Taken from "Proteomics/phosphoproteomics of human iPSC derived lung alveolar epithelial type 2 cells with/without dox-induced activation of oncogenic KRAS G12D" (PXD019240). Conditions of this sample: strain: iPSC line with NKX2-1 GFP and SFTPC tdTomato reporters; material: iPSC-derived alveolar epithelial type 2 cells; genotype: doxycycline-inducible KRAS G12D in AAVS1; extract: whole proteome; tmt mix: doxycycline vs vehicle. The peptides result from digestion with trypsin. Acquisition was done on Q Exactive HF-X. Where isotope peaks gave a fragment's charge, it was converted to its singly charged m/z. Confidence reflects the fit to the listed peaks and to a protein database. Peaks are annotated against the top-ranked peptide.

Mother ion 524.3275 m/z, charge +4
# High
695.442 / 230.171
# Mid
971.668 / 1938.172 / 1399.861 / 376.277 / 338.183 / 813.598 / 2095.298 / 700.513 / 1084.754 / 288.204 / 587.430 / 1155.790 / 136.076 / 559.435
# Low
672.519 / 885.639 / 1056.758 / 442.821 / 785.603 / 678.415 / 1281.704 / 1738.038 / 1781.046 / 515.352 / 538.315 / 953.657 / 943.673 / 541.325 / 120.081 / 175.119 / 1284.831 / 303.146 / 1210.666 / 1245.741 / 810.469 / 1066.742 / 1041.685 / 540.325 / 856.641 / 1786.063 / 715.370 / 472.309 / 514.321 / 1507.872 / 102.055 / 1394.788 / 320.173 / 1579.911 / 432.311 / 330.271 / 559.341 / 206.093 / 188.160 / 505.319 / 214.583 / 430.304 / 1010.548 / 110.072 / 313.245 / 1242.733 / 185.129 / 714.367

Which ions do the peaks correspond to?
695.44 = y3, 230.17 = cleaved tag, 971.67 = b5, 1399.86 = b9, 376.28 = y1, 813.60 = b3, 700.51 = b2, 1084.75 = b6, 587.43 = b1, 1155.79 = b7, 136.08 = Y immonium, 559.44 = a1, 672.52 = a2, 1056.76 = a6, 442.82 = b4^2+, 785.60 = a3, 678.42 = y3-NH3, 1281.70 = y9, 515.35 = y2-NH3, 953.66 = b5-H2O, 943.67 = a5, 1284.83 = b8, 1210.67 = y8, 810.47 = y4, 1066.74 = b6-H2O, 1507.87 = y11, 102.06 = E immonium, 1394.79 = y10, 320.17 = internal YR, 1010.55 = y6, 185.13 = internal LA

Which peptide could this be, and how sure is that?
[+229.1629]-K[+229.1629]LLASIAEDYRK[+229.1629] (firm)

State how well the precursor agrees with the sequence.
The expected m/z is 524.3277, making the error -0.4 ppm.